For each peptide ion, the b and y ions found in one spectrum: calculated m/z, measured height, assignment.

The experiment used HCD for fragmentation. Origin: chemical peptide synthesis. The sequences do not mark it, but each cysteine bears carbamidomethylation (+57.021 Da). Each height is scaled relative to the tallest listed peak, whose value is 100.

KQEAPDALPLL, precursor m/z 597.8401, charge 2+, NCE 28
132.1019	4	y1
245.1860	7	y2
342.2387	100	y3
370.6823	4	b7²⁺
386.2034	2	b3
427.2243	8	b8²⁺
455.3228	3	y4
457.2405	6	b4
475.7507	19	b9²⁺
532.2928	2	b10²⁺
554.2933	1	b5
669.3203	2	b6
738.4396	2	y7
740.3574	15	b7
853.4414	89	b8
1063.5782	4	b10

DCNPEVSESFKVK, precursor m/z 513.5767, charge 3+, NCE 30
147.1128	20	y1
246.1812	9	y2
276.0649	43	b2
304.6920	5	y5²⁺
374.2762	5	y3
390.1078	13	b3
412.7292	14	y7²⁺
462.2635	7	y8²⁺
487.1606	3	b4
521.3446	6	y4
526.7848	4	y9²⁺
575.3112	100	y10²⁺
608.3766	22	y5
616.2031	11	b5
632.3326	27	y11²⁺
712.3480	2	y12²⁺
715.2715	3	b6
737.4192	11	y6
802.3036	2	b7
824.4512	49	y7
923.5197	25	y8
1052.5623	10	y9
1149.6150	2	y10

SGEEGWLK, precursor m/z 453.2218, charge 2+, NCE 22
145.0608	63	b2
147.1128	37	y1
260.1969	33	y2
274.1034	44	b3
381.1951	14	y6²⁺
403.1460	18	b4
409.7058	10	y7²⁺
446.2762	7	y3
460.1674	3	b5
503.2976	64	y4
632.3402	100	y5
646.2467	9	b6
759.3308	12	b7
761.3828	78	y6
818.4043	52	y7

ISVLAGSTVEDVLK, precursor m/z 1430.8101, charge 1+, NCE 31
300.1918	46	b3
474.2922	60	y4
603.3348	77	y5
702.4033	54	y6
729.4141	34	b8
803.4509	45	y7
890.4829	58	y8
947.5044	100	y9
1018.5415	46	y10
1072.5521	46	b11
1131.6256	49	y11
1171.6205	41	b12

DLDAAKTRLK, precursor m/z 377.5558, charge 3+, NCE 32
147.1128	27	y1
229.1183	7	b2
260.1969	5	y2
323.2239	12	y5²⁺
344.1452	4	b3
358.7425	27	y6²⁺
394.2610	38	y7²⁺
416.2980	14	y3
451.7745	26	y8²⁺
492.7773	3	b9²⁺
517.3456	100	y4
645.4406	78	y5
716.4777	66	y6
787.5148	20	y7
902.5418	3	y8

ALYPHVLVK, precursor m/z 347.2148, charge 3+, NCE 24
147.1128	24	y1
180.1363	1	y3²⁺
185.1284	14	b2
246.1812	4	y2
298.2000	48	y5²⁺
346.7263	100	y6²⁺
359.2653	5	y3
428.2580	66	y7²⁺
447.2658	9	b8²⁺
458.3337	11	y4
484.8000	4	y8²⁺
595.3926	24	y5
692.4454	54	y6

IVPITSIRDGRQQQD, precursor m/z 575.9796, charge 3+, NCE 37
134.0448	5	y1
213.1598	11	b2
262.1034	1	y2
558.2812	3	y9²⁺
601.7972	7	y10²⁺
652.3211	86	y11²⁺
708.8631	45	y12²⁺
731.3431	22	y6
757.3895	100	y13²⁺
846.3701	7	y7

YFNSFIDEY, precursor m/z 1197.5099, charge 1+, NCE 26
182.0812	2	y1
311.1390	34	b2
425.1819	54	b3
426.1507	14	y3
512.2140	67	b4
539.2347	17	y4
659.2824	100	b5
686.3032	24	y5
772.3665	66	b6
773.3352	13	y6
887.3781	63	y7
1016.4360	45	b8
1034.4465	3	y8

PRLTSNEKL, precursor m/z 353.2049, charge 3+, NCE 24
132.1019	55	y1
184.1263	22	b3²⁺
234.6501	62	b4²⁺
254.1611	100	b2
260.1969	48	y2
278.1661	13	b5²⁺
295.6609	10	y5²⁺
335.1876	17	b6²⁺
367.2452	53	b3
389.2395	51	y3
399.7089	20	b7²⁺
463.7563	30	b8²⁺
468.2929	95	b4
480.7773	37	y8²⁺
503.2824	97	y4
555.3250	50	b5
590.3144	85	y5
669.3679	39	b6
691.3621	12	y6
798.4105	49	b7

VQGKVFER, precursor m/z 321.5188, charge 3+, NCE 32
175.1190	74	y1
226.1186	2	y3²⁺
228.1343	3	b2
304.1616	24	y2
339.7003	3	y5²⁺
451.2299	100	y3
550.2984	98	y4
678.3933	17	y5
735.4148	14	y6

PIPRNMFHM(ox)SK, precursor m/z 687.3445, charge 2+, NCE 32
147.1128	41	y1
211.1441	35	b2
234.1448	35	y2
381.1802	57	y3
497.2580	85	b8²⁺
518.2391	25	y4
570.7757	54	b9²⁺
582.2761	100	y9²⁺
614.2917	16	b10²⁺
638.8181	26	y10²⁺
665.3076	35	y5
709.3814	24	b6
856.4498	79	b7
910.3910	17	y7
993.5087	65	b8
1163.5448	61	y9